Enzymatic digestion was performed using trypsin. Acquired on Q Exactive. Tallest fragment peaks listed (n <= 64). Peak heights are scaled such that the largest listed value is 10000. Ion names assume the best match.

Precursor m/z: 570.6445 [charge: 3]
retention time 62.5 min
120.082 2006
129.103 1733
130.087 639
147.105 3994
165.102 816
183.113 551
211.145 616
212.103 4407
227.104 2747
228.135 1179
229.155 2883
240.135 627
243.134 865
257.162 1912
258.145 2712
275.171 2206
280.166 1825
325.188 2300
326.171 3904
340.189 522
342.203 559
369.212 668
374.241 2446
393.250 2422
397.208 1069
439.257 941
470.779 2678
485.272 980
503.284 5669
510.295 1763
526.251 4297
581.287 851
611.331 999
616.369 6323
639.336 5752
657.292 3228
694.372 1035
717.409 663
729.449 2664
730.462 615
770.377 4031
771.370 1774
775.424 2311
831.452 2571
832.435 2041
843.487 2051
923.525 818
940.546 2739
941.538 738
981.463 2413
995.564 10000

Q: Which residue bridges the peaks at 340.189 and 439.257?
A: The two peaks differ by 99.068; this matches valine (V), residue mass 99.068.

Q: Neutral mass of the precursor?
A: In daltons, 1708.912, from (m/z − 1.00728) × 3.

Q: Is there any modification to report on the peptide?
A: No reportable modification.

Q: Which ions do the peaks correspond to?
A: 275.171 -> y(2) +QK, 374.241 -> y(3) +V, 503.284 -> y(4) +E, 616.369 -> y(5) +I, 729.449 -> y(6) +L, 940.546 -> y(8) +PN, 470.779 -> y(8)++, 211.145 -> b(2) +IP, 340.189 -> b(3) +E, 439.257 -> b(4) +V, 510.295 -> b(5) +A, 639.336 -> b(6) +E, 770.377 -> b(7) +M, 129.103 -> y(1)-H2O, 130.087 -> y(1)-NH3, 257.162 -> y(2)-H2O, 258.145 -> y(2)-NH3, 485.272 -> y(4)-H2O, 923.525 -> y(8)-NH3, 212.103 -> PN internal, 227.104 -> PE internal, 228.135 -> NL internal, 243.134 -> IE internal, 325.188 -> PNL internal, 326.171 -> PEV internal, 342.203 -> IEV internal, 397.208 -> PEVA internal, 526.251 -> PEVAE internal, 657.292 -> PEVAEM internal

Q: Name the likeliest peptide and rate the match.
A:
1) IPEVAEMPNLIEVQK (confident, 99%)

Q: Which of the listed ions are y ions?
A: y2, y3, y4, y5, y6 and y8.

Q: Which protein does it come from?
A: DNA-directed RNA polymerase subunit beta (rpoB, Q57CP8), residues 20 to 34.